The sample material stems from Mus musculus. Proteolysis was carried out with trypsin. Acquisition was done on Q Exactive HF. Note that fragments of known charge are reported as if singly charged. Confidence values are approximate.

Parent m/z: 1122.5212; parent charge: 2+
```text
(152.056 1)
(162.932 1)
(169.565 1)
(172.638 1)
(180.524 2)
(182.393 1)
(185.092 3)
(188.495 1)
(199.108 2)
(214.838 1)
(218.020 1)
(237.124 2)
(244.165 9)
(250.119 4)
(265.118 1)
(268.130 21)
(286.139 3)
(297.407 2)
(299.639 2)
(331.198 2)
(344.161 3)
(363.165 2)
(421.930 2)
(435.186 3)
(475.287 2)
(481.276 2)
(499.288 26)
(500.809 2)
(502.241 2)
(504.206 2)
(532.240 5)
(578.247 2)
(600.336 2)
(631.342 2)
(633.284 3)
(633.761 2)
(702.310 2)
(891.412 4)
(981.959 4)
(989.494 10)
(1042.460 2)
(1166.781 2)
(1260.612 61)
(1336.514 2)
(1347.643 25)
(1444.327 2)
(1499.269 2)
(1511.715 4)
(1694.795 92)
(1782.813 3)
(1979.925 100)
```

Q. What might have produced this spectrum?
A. YTPTSPSYSPSSPEYTPASPK (confidence 99%)

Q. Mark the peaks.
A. 185.092 (int(SP)), 199.108 (int(TP)), 237.124 (a2), 244.165 (y2), 265.118 (b2), 268.130 (int(PTS-18)), 286.139 (int(PTS)), 331.198 (y3), 344.161 (b3-18), 435.186 (int(SPSY)), 481.276 (y5-18), 499.288 (y5), 532.240 (b5-18), 600.336 (y6), 633.284 (int(PTSPSY)), 891.412 (y17(2+)), 981.959 (y19-17(2+)), 989.494 (y9), 1260.612 (y12), 1347.643 (y13), 1694.795 (y16), 1979.925 (y19)

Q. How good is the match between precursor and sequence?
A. The m/z calculates to 1122.5208, so the error is +0.4 ppm.

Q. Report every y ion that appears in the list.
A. y2, y3, y5, y6, y9, y12, y13, y16, y17 and y19.

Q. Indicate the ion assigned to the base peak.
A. m/z 1979.925: y19, the last 19 residues (PTSPSYSPSSPEYTPASPK), charge 1+.

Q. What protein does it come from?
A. DNA-directed RNA polymerase II subunit RPB1 (Polr2a, P08775), residues 1839 to 1859.